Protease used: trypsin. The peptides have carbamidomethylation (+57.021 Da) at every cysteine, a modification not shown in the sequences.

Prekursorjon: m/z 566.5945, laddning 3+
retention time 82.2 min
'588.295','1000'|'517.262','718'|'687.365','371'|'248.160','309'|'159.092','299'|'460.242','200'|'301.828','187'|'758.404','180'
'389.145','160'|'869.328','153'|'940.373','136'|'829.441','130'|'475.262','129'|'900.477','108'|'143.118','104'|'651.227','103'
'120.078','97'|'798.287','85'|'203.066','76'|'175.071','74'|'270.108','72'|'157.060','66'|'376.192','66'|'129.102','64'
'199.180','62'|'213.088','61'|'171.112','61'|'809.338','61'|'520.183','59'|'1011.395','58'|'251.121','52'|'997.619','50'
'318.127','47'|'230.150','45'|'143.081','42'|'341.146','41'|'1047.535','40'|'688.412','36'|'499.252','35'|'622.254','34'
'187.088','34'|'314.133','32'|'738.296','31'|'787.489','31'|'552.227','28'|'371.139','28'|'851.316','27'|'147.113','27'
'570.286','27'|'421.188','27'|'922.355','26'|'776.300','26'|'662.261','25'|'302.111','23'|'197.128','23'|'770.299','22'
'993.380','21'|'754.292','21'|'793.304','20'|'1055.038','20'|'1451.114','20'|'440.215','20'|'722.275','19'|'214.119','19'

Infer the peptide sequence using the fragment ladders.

Precursor record: m/z 566.5945 | charge 3+ | neutral mass 1696.762 Da.

y ladder (C-terminus first), start = water + proton (19.018):
y1 147.113: +128.095 = K
y2 248.160: +101.047 = T
y4 460.242: +212.082 = a gap that could be D + P
y5 517.262: +57.020 = G
y6 588.295: +71.033 = A
y7 687.365: +99.070 = V
y8 758.404: +71.039 = A
y9 829.441: +71.037 = A
y10 900.477: +71.036 = A
y11 1047.535: +147.058 = F
Step from the last y ion to MH+: 650.23 = unidentified residues

b fragments, read from the N-terminus, starting with one proton (1.007):
b2 203.066: +202.059 = a gap that could be A + M, or D + S
b3 389.145: +186.079 = W
b4 520.183: +131.038 = M
b5 651.227: +131.044 = M
b6 798.287: +147.060 = F
b7 869.328: +71.041 = A
b8 940.373: +71.045 = A
b9 1011.395: +71.022 = A

Combined: [gap 202.059]WMMFAAAVAG[gap 212.082]TK. These steps give only the mass of each gap.

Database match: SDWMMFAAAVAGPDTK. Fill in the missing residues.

Gap 202.059 -> SD (202.059)
Gap 212.082 -> PD (212.080)
Calculated mass 1696.759 Da; observed 1696.762 Da.

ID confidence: 99%
Labelled peaks:
| m/z | ion |
|---|---|
| 147.113 | y1+ |
| 248.160 | y2+ |
| 460.242 | y4+ |
| 517.262 | y5+ |
| 588.295 | y6+ |
| 687.365 | y7+ |
| 758.404 | y8+ |
| 829.441 | y9+ |
| 900.477 | y10+ |
| 1047.535 | y11+ |
| 203.066 | b2+ |
| 389.145 | b3+ |
| 520.183 | b4+ |
| 651.227 | b5+ |
| 798.287 | b6+ |
| 869.328 | b7+ |
| 940.373 | b8+ |
| 1011.395 | b9+ |
| 129.102 | y1-H2O+ |
| 230.150 | y2-H2O+ |
| 499.252 | y5-H2O+ |
| 570.286 | y6-H2O+ |
| 371.139 | b3-H2O+ |
| 851.316 | b7-H2O+ |
| 922.355 | b8-H2O+ |
| 993.380 | b9-H2O+ |
| 175.071 | a2+ |
| 770.299 | a6+ |
| 143.081 | int. AA |
| 143.118 | int. AV-CO |
| 171.112 | int. AV |
| 213.088 | int. PD |
| 214.119 | int. AAA |
| 270.108 | int. GPD |
| 302.111 | int. DW |
| 314.133 | int. PDT |
| 318.127 | int. WM |
| 341.146 | int. AGPD |
| 421.188 | int. MFAA |
| 159.092 | imm. W |